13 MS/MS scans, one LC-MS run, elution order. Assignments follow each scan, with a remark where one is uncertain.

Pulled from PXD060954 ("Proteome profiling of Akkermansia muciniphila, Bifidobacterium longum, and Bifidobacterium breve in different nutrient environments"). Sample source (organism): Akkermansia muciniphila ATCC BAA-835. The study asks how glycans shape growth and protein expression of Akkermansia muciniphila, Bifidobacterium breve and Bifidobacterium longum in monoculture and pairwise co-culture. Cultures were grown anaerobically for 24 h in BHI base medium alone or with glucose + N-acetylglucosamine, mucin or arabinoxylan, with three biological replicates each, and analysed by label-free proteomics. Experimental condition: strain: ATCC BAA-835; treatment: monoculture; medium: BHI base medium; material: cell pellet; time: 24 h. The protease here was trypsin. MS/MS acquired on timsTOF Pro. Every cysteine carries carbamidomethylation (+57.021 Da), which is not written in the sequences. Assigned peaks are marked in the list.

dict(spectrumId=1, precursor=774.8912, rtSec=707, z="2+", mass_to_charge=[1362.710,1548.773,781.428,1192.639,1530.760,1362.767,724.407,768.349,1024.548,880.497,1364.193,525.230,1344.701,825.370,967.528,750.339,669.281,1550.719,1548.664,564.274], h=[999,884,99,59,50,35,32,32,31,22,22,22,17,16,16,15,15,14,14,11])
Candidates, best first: no reliable match

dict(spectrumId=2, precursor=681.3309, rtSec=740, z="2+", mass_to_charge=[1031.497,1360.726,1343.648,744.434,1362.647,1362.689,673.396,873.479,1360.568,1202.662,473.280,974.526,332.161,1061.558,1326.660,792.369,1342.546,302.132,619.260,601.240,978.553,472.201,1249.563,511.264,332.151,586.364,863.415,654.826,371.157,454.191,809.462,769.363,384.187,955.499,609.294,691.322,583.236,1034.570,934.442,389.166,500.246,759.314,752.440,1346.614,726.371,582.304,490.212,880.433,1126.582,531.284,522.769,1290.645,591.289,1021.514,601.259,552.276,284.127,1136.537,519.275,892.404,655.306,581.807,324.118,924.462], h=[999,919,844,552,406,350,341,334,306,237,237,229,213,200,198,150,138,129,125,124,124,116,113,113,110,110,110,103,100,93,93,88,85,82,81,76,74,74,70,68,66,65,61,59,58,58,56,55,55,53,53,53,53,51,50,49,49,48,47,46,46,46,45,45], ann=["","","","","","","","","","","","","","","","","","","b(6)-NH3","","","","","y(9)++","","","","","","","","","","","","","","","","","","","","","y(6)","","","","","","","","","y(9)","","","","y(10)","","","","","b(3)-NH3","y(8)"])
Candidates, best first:
- QPDPPTFTTETK	moderate

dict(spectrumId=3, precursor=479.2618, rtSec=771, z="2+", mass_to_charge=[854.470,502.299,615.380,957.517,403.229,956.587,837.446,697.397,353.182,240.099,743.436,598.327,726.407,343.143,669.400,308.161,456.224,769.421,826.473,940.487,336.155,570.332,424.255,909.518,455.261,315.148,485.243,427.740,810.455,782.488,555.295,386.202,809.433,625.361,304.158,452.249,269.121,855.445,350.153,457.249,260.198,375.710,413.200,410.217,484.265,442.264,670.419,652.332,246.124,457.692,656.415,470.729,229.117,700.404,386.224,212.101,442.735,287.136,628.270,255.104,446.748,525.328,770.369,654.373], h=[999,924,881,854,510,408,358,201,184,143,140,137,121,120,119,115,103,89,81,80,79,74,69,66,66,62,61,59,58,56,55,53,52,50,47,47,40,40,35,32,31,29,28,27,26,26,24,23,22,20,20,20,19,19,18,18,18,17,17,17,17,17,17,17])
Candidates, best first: not identified

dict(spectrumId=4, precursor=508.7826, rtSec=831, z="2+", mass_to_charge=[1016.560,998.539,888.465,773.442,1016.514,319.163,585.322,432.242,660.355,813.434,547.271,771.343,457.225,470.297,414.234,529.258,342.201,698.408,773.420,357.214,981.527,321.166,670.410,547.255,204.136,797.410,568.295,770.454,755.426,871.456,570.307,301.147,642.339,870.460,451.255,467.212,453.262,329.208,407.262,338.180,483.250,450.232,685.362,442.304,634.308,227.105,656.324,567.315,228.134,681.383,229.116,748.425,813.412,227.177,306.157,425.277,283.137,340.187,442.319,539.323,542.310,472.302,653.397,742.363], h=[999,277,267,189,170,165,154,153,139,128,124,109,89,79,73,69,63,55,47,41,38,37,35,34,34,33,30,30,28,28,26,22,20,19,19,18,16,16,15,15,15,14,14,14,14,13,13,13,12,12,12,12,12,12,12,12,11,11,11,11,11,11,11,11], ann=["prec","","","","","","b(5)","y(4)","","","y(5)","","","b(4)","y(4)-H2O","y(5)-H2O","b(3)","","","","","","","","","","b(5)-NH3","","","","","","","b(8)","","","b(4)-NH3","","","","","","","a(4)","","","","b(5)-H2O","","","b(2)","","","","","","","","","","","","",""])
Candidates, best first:
- LDLKDTPSK	moderate

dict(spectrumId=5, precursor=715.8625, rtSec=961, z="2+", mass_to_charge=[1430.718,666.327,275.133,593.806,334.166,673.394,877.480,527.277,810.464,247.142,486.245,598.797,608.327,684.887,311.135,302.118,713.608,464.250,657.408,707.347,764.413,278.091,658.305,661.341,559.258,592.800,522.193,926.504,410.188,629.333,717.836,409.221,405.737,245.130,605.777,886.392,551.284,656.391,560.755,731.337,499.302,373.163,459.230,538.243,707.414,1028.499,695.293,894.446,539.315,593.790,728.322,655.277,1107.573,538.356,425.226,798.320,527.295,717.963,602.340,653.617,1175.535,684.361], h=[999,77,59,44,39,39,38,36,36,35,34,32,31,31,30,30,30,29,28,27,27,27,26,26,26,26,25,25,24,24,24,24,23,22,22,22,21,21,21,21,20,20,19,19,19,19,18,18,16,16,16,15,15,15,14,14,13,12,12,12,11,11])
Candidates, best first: none found

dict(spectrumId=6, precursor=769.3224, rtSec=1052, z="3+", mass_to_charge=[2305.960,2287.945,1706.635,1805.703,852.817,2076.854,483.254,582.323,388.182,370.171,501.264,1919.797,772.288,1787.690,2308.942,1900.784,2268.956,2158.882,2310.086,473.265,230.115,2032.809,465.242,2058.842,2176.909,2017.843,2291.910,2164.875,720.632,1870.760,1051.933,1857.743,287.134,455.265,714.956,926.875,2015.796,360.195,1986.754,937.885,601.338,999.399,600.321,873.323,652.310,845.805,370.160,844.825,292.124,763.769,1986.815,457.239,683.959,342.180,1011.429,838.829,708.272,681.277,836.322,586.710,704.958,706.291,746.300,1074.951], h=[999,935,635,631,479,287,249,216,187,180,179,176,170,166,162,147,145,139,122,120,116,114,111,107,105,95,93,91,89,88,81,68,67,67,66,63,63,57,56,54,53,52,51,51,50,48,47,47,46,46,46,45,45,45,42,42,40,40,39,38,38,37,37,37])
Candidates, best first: no confident match

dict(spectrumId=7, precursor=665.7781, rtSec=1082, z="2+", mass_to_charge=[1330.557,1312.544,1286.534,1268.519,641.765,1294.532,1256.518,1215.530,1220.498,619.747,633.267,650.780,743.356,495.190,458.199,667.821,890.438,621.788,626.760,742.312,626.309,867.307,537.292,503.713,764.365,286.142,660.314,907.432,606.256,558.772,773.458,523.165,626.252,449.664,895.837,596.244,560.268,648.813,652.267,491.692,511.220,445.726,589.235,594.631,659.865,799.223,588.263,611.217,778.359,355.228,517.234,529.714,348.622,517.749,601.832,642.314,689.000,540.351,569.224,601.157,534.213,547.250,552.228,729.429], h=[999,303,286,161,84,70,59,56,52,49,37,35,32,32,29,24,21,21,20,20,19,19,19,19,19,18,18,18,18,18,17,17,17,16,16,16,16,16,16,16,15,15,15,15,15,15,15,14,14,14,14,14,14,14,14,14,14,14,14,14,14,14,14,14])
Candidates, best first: unidentified

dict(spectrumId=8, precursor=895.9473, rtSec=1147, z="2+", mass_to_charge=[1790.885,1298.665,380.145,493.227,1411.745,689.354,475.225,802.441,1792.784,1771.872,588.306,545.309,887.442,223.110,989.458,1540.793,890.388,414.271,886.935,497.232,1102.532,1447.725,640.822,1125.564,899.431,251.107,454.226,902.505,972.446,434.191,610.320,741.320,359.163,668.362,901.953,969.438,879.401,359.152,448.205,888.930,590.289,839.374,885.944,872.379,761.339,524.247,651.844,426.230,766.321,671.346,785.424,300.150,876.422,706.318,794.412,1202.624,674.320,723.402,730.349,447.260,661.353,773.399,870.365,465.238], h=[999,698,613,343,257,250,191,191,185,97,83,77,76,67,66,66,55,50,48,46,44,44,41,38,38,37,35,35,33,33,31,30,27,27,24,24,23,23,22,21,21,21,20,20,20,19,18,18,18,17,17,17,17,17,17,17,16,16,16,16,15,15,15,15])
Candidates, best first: no confident match

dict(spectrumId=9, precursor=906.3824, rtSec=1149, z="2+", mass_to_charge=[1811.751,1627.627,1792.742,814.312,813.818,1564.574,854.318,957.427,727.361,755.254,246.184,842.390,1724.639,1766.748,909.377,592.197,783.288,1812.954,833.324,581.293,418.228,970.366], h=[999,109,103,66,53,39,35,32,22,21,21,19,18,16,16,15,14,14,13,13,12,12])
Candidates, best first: none found

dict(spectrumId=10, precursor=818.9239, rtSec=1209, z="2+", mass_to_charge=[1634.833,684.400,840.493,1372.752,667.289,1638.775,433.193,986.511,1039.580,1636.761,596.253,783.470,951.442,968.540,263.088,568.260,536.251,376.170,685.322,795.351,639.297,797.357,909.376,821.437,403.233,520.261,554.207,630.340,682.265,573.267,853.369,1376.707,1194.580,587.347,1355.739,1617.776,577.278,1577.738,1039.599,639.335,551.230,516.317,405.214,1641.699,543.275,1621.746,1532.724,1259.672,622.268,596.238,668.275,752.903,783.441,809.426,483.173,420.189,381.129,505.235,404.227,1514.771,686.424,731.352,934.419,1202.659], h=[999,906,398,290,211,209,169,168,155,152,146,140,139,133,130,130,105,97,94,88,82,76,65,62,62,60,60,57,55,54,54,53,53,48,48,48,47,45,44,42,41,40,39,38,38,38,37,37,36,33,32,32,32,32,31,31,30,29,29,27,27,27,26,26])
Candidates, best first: unassigned
Several fragments fit a peptide of similar m/z: MMIGYAQGVPAIVER [z=2] - 263.088 is b(2), 376.170 is b(3), 403.233 is y(3), 433.193 is b(4), 516.317 is y(4), 587.347 is y(5), 684.400 is y(6), 783.470 is y(7), 795.351 is b(7), 840.493 is y(8), 951.442 is b(9), 1202.659 is y(11), 1259.672 is y(12), 1372.752 is y(13)

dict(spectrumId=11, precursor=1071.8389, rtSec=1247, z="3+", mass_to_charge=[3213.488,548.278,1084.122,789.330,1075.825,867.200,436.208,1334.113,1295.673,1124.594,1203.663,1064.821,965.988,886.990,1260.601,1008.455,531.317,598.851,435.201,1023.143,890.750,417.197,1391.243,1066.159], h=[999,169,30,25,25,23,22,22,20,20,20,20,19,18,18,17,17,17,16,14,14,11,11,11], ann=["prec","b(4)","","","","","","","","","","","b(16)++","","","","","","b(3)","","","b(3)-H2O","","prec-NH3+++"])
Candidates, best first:
- WTFIPPNNTKPVYLVCNCDESEPGTFK	low

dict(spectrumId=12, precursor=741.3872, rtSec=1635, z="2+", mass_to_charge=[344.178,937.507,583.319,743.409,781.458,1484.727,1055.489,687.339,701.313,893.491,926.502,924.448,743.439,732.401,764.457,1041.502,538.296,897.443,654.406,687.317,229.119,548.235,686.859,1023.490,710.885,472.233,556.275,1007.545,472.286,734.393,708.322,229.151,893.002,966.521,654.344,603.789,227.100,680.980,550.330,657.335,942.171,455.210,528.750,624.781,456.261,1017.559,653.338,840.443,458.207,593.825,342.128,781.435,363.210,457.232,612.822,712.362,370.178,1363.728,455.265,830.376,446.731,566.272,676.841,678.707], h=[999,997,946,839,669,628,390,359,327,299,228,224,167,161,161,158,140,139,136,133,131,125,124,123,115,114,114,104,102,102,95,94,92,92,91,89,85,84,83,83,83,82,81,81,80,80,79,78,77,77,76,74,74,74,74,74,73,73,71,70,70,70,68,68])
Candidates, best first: unassigned

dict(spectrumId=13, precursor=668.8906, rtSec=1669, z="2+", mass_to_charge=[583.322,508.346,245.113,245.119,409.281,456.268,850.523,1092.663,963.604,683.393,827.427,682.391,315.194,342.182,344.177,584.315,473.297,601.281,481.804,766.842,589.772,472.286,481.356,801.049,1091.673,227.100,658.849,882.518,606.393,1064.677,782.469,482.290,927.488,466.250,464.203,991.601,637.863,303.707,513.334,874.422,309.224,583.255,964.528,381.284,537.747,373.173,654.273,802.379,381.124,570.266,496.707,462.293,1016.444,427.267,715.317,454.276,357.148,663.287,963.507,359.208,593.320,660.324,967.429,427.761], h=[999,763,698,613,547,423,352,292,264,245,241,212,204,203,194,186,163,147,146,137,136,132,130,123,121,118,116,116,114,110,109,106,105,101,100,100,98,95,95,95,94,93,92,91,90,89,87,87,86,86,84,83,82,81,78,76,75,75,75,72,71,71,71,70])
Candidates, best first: none found